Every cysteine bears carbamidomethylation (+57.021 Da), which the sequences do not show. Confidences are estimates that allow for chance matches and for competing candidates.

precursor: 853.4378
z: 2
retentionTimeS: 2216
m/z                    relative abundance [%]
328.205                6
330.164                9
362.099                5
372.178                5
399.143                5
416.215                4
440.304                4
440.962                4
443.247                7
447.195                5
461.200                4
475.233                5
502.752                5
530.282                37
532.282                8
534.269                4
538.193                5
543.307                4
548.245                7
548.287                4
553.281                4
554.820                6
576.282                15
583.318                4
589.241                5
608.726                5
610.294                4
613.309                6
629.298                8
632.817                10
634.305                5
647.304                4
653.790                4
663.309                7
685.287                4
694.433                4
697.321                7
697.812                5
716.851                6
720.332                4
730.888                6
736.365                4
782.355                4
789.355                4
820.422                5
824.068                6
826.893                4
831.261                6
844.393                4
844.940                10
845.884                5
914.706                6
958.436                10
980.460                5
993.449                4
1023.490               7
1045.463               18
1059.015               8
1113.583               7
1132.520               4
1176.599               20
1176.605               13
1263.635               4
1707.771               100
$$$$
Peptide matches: {"DITLSPGPDAGLEPAPR": 0.60, "something else": 0.40}
Ion assignments:
- b3, 330.164
- b4, 443.247
- y10-H2O++, 502.752
- b5, 530.282
- precursor-NH3++, 844.940
- y12, 1176.599
- y13, 1263.635
Likely also present: GSLGGGFSSGGFSGGSFSR, 2+, precursor 854.39. Ions: y6 610.294, b8 663.309, y7 697.321, y8 844.393, y10 958.436, y11 1045.463

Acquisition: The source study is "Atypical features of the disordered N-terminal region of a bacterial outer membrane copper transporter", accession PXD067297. Taxon: Caulobacter vibrioides NA1000. Recorded for this sample: strain: NA1000; medium: PYE. Digestion enzyme: trypsin. MS/MS acquired on timsTOF Pro.